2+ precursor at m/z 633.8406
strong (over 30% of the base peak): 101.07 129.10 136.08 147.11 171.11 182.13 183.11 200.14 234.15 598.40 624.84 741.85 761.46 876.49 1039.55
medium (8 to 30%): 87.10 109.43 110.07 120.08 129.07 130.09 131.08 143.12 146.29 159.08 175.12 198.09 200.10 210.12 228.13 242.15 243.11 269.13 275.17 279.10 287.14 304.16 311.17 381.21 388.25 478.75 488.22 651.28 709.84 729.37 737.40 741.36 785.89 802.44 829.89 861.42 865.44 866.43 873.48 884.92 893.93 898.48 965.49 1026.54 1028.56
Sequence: QVYDYPLLGAK (prob. 0.99)
Error: +0.8 ppm
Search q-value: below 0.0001
Protein match: START-2 domain protein (TGME49_252430, S8FAR3)
Location: 598-608
Organism: Toxoplasma gondii
Ions assigned: internal LG (171.11), imm(Y) (136.08), y9 (1039.55), y6 (598.40), a2 (200.14), p-18(2+) (624.84), y7 (761.46), y8 (876.49), a1 (101.07), y1-18 (129.10), y1 (147.11), b7-18 (861.42), internal LG-28 (143.12), internal LGA (242.15), internal YD (279.10), y3 (275.17), b2-18 (210.12), y4 (388.25), b2 (228.13), y1-17 (130.09), b4-18 (488.22), b5-18 (651.28), internal GA (129.07)

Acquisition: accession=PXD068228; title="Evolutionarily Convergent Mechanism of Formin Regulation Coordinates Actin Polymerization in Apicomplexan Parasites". The biological source of the sample is Toxoplasma gondii ME49. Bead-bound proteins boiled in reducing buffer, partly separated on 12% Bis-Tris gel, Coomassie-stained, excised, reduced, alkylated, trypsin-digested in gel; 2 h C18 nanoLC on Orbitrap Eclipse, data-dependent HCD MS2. The sample: strain: ME49; extract: in-gel tryptic digest. Protein cleavage by trypsin. Instrument | Orbitrap Eclipse.